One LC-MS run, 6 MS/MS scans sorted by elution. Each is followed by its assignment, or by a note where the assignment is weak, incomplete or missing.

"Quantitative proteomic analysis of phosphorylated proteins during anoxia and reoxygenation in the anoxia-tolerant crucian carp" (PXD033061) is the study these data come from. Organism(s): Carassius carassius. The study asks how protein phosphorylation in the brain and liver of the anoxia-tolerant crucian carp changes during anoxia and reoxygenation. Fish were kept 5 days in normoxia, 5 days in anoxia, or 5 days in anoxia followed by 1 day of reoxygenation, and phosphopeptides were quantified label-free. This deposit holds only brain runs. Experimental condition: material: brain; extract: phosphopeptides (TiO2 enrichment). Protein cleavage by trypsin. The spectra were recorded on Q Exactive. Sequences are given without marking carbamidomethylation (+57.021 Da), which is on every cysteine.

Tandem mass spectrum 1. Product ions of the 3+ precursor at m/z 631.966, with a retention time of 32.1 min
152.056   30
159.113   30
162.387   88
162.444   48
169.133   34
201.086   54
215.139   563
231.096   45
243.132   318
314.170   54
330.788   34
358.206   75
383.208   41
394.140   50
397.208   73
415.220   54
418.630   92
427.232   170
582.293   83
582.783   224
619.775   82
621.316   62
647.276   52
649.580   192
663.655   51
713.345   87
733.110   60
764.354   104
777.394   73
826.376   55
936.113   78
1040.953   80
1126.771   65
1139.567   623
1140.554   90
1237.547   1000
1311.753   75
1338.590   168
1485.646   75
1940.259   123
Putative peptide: IEEALTPESSPSKS[Phospho]PNK
Estimated confidence: 0.75
Alternative assignments: IEEALTPESS[Phospho]PSKSPNK (0.10)
Too few site-determining ions to place the modification firmly.
Peak labels for the leading candidate: 201.086 is internal-EA, 215.139 is a2, 243.132 is b2, 314.170 is internal-EAL, 358.206 is y3, 427.232 is y4-H3PO4, 777.394 is y15-H3PO4²⁺, 826.376 is y15²⁺, 1139.567 is y11-H3PO4, 1237.547 is y11, 1338.590 is y12

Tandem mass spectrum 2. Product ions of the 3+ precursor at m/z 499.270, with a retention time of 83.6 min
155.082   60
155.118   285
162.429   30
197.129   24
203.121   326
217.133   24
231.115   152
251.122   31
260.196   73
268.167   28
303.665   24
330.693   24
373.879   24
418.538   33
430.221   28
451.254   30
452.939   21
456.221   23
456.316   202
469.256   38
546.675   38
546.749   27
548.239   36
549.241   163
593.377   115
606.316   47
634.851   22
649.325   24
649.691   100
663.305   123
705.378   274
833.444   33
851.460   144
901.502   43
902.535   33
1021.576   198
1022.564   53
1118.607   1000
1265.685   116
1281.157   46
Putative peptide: VMFPGIEEHPVLK
Estimated confidence: 0.99
Alternative assignments: none found
Matched intensity: 58%
Peak labels: 155.082 is internal-PG, 197.129 is internal-PV, 203.121 is a2, 231.115 is b2, 260.196 is y2, 268.167 is internal-PGI, 456.316 is y4, 593.377 is y5, 663.305 is internal-PGIEEH, 833.444 is y7-H2O, 851.460 is y7, 1118.607 is y10, 1265.685 is y11

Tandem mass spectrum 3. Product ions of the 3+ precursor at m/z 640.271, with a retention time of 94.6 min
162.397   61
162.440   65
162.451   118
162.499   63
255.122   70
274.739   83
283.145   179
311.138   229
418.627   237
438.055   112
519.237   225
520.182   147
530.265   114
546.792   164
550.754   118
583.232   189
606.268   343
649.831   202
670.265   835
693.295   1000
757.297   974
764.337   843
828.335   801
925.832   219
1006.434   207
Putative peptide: YFIQGMGYMASSCM[Oxidation]TR
Estimated confidence: 0.90
Alternative assignments: none found
Matched intensity: 74%
Peak labels: 283.145 is a2, 311.138 is b2, 519.237 is y4-CH4SO, 583.232 is y4, 606.268 is y5-CH4SO, 670.265 is y5, 693.295 is y6-CH4SO, 757.297 is y6, 764.337 is y7-CH4SO, 828.335 is y7

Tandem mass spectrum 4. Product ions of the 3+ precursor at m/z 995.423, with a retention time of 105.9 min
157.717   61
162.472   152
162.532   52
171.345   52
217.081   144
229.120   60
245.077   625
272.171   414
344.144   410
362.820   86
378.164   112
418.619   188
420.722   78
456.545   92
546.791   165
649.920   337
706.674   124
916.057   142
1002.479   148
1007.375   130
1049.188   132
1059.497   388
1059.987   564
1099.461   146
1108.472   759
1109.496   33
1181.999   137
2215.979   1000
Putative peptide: DEVYDFPTDVQGESALSDSPHQQS[Phospho]PR
Estimated confidence: 0.40
Alternative assignments: DEVYDFPTDVQGESALSDS[Phospho]PHQQSPR (0.10)
Too few site-determining ions to place the modification firmly.
Peak labels for the leading candidate: 217.081 is a2, 229.120 is internal-EV, 245.077 is b2, 272.171 is y2, 344.144 is b3, 378.164 is internal-VYD, 1059.497 is y20-H3PO4²⁺, 1099.461 is y20-H2O²⁺, 1108.472 is y20²⁺, 1181.999 is y21²⁺, 2215.979 is y20

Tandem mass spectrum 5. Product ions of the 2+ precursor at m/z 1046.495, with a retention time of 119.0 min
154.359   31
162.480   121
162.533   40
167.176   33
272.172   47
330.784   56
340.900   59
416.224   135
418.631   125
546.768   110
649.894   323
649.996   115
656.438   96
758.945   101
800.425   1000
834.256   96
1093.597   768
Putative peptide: AMSGSLGDIS[Phospho]PPVPSSIGSPR
Estimated confidence: 0.45
Alternative assignments: AMSGS[Phospho]LGDISPPVPSSIGSPR (0.10)
Too few site-determining ions to place the modification firmly.
Peak labels for the leading candidate: 272.172 is y2, 416.224 is y4, 800.425 is y8, 1093.597 is y11

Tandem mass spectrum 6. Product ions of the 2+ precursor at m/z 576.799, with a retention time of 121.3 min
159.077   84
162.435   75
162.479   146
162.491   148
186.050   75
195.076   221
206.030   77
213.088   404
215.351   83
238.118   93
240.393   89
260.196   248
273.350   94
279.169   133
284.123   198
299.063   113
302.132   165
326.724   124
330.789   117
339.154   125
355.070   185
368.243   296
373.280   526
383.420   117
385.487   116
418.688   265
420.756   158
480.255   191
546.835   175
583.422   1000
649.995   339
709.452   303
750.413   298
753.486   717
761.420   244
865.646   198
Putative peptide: [Acetyl]-TSATS[Phospho]PILLK
Estimated confidence: 0.99
Alternative assignments: none found
Matched intensity: 47%
Peak labels: 159.077 is internal-SA, 213.088 is b2-H2O, 260.196 is y2, 284.123 is b3-H2O, 302.132 is b3, 326.724 is y6-H3PO4²⁺, 373.280 is y3, 583.422 is y5, 750.413 is y6, 753.486 is y7-H3PO4